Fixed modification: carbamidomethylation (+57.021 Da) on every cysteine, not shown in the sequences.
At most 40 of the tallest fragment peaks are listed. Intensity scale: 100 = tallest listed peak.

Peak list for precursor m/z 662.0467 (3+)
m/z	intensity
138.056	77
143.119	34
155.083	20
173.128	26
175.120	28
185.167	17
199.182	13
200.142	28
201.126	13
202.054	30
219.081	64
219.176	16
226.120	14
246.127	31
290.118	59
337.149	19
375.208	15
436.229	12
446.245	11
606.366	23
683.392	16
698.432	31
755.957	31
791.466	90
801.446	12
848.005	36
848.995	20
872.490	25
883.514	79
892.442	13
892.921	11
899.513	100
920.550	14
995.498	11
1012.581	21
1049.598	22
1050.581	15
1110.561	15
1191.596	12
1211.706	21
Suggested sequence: AM(+15.99)AIADALGK(+14.02)IPQTVLWR
Confidence: 40%
Fragment assignments:
138.056	77	n/a
143.119	34	n/a
155.083	20	b2-CH4SO
173.128	26	internal-TV-CO
175.120	28	y1
185.167	17	n/a
199.182	13	n/a
200.142	28	internal-GK(+14.02)
201.126	13	internal-TV
202.054	30	n/a
219.081	64	b2
219.176	16	n/a
226.120	14	b3-CH4SO
246.127	31	n/a
290.118	59	b3
337.149	19	n/a
375.208	15	n/a
436.229	12	n/a
446.245	11	n/a
606.366	23	y10 2+
683.392	16	n/a
698.432	31	y12 2+
755.957	31	n/a
791.466	90	y14 2+
801.446	12	n/a
848.005	36	y15 2+
848.995	20	n/a
872.490	25	n/a
883.514	79	y16 2+
892.442	13	n/a
892.921	11	n/a
899.513	100	y7
920.550	14	n/a
995.498	11	n/a
1012.581	21	y8
1049.598	22	n/a
1050.581	15	n/a
1110.561	15	n/a
1191.596	12	n/a
1211.706	21	y10

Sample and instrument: The origin of the sample is Homo sapiens. FFPE sections deparaffinized (xylene, ethanol series), lysed/reduced/alkylated at 99°C, trypsin digested, C18 desalted; EASY-nLC 1200 C18 75 min gradient on Q Exactive HF-X, DDA, HCD. Experimental condition: material: kidney biopsy, formalin-fixed paraffin-embedded; clinical group: focal segmental glomerulosclerosis (children). Protease: trypsin. Fragmented by HCD.